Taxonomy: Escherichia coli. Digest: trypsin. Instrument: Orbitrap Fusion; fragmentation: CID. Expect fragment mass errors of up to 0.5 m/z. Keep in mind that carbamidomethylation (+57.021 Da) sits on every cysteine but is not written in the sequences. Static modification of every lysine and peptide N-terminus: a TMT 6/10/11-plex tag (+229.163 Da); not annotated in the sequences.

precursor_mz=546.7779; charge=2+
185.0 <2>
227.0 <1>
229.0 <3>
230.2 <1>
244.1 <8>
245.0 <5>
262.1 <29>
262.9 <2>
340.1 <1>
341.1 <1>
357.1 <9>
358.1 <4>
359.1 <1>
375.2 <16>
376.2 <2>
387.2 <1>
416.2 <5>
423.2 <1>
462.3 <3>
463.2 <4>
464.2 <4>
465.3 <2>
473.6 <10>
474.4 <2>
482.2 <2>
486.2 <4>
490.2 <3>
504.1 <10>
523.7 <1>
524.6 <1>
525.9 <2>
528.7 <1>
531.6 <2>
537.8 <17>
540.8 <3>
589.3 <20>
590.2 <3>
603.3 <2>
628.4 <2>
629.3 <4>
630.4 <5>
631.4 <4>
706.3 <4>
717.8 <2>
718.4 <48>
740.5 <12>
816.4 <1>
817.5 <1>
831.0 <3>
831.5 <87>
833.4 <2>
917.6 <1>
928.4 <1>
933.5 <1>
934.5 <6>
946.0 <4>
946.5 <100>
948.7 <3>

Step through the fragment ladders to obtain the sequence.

The neutral mass is 1091.541 Da for the 2+ precursor at m/z 546.7779.

y series, reading in from the C-terminus, initial value water plus a proton (19.018):
y2 262.1: +243.1 = a gap consistent with D + Q, or E + N, or G + W, or R + S
y3 375.2: +113.1 = L/I
y4 504.1: +128.9 = E
From the last y ion to the intact peptide (MH+): 588.4 = a gap (residues unknown)

b ions read from the N-terminal end; the starting point is a proton (1.007):
b2 490.2: +489.2 = a gap consistent with E + M, or F + L/I, or L/I + M(+15.99), or P + Y, after taking off the terminal +229.16
b3 589.3: +99.1 = V
b4 718.4: +129.1 = E
b5 831.5: +113.1 = L/I
b6 946.5: +115.0 = D
Whole peptide (MH+, less water) minus the last b ion: 128.0 = Q

Together the steps give (489.2 Da)VELDQ, with each open stretch written as its mass. Any L could be I.

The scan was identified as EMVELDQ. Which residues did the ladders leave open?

(tmt)-EM weighs 489.246, for the gap of 489.2.
Its calculated mass is 1091.537 Da, and the precursor gives 1091.541.

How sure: firm
Ions assigned:
- b6+, 946.5
- b5+, 831.5
- b4+, 718.4
- y2+, 262.1
- b3+, 589.3
- precursor-H2O++, 537.8
- y3+, 375.2
- y4+, 504.1
- y3-H2O+, 357.1
- y2-H2O+, 244.1
- y4-H2O+, 486.2
- b2+, 490.2
- a2+, 462.3
- b3+ isotope, 590.2
- y3+ isotope, 376.2